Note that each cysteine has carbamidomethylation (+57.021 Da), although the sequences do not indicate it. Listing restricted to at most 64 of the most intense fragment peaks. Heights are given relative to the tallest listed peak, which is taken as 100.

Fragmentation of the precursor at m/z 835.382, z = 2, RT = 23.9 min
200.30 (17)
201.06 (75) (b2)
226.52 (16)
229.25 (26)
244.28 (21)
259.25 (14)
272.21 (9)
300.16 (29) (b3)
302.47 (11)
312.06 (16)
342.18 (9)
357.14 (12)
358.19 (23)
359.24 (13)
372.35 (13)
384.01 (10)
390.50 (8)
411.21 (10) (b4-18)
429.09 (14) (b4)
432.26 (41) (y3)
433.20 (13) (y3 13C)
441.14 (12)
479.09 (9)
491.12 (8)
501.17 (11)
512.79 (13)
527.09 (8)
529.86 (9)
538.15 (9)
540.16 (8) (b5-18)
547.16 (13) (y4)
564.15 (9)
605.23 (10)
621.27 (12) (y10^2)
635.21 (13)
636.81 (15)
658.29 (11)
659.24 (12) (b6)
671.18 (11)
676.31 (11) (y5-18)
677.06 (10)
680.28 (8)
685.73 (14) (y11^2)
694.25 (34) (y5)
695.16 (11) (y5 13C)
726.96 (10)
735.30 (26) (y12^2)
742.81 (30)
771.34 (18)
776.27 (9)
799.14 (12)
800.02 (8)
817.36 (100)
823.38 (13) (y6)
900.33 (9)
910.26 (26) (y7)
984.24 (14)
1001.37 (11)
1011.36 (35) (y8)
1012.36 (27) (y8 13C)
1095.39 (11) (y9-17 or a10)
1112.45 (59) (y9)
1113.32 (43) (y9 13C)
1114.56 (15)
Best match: AQ[Deamidated]VEETTSEFDREK (0.98)
Modifications: deamidation on Q2
Calculated mass: 1668.7479 Da
Intensity explained: 46%
Species: Bacillus subtilis
Measured neutral mass: 1668.749 Da
Residues the ladder does not order: A1-Q2, R12-K14

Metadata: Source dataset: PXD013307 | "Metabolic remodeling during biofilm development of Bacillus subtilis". The sample derives from Bacillus subtilis subsp. subtilis NCIB 3610 = ATCC 6051 = DSM 10. Sample details: strain: NCIB 3610; material: pellicle biofilm cells; time: 32 h. The sample was digested using trypsin. MS2 fragmentation method: HCD. Fragments were measured at unit resolution, so match them within 0.5 m/z.